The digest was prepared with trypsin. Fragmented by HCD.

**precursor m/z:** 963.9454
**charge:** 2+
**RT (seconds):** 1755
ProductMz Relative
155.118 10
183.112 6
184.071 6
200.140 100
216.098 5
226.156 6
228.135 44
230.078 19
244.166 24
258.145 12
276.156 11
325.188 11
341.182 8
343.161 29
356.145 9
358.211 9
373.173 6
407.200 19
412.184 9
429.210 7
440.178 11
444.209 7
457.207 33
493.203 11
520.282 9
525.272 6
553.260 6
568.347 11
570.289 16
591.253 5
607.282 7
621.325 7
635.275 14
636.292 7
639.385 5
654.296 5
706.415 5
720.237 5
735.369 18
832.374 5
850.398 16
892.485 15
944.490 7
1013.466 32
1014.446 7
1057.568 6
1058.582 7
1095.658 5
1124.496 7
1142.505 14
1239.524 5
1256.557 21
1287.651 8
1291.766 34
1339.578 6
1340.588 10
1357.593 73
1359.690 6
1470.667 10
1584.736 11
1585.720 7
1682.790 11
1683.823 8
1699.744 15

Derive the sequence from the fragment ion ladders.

Neutral precursor mass: 1925.876 Da, from m/z 963.9454 at charge 2+.

Stepping through the y ions from the C-terminus, beginning from water plus a proton (19.018):
y2 276.156: +257.138 = possibly E + K, or R + T
y3 407.200: +131.044 = M
y4 520.282: +113.082 = L/I
y5 621.325: +101.043 = T
y6 735.369: +114.044 = N
y7 850.398: +115.029 = D
y8 1013.466: +163.068 = Y
y9 1142.505: +129.039 = E
y10 1256.557: +114.052 = N
y11 1357.593: +101.036 = T
y12 1470.667: +113.074 = L/I
y14 1699.744: +229.077 = possibly D + N
Last y -> MH+ (whole peptide): 227.14 = possibly A + R, or L/I + N, or Q + V

b ions: N-terminus first, starting mass one proton (1.007):
b2 228.135: +227.128 = possibly A + R, or L/I + N, or Q + V
b3 343.161: +115.026 = D
b4 457.207: +114.046 = N
b5 570.289: +113.082 = L/I

Partial sequence: [227.128]DNLTNEYDNTLM[257.138]. L is written for L/I.

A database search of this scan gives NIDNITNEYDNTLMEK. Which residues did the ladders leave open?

NI accounts for the 227.128 gap (calc. 227.127).
EK accounts for the 257.138 gap (calc. 257.138).
The peptide's calculated mass is 1925.868 Da.

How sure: near certain
Explained peaks:
| m/z | ion |
|---|---|
| 276.156 | y2 |
| 407.200 | y3 |
| 520.282 | y4 |
| 621.325 | y5 |
| 735.369 | y6 |
| 850.398 | y7 |
| 1013.466 | y8 |
| 1142.505 | y9 |
| 1256.557 | y10 |
| 1357.593 | y11 |
| 1470.667 | y12 |
| 1584.736 | y13 |
| 1699.744 | y14 |
| 228.135 | b2 |
| 343.161 | b3 |
| 457.207 | b4 |
| 570.289 | b5 |
| 258.145 | y2-H2O |
| 832.374 | y7-H2O |
| 1124.496 | y9-H2O |
| 1239.524 | y10-NH3 |
| 1339.578 | y11-H2O |
| 1340.588 | y11-NH3 |
| 440.178 | b4-NH3 |
| 553.260 | b5-NH3 |
| 200.140 | a2 |
| 429.210 | a4 |
| 216.098 | int(TN) |
| 230.078 | int(DN) |
| 444.209 | int(DNIT) |
Apparently also in the isolation window: AAPEEHPVLLTEAPLNPK, charge 2, m/z 963.52; its peaks: y2 244.166, y3 358.211, y5 568.347, b6 635.275, y6 639.385, b9 944.490, b10 1057.568, b12 1287.651, y12 1291.766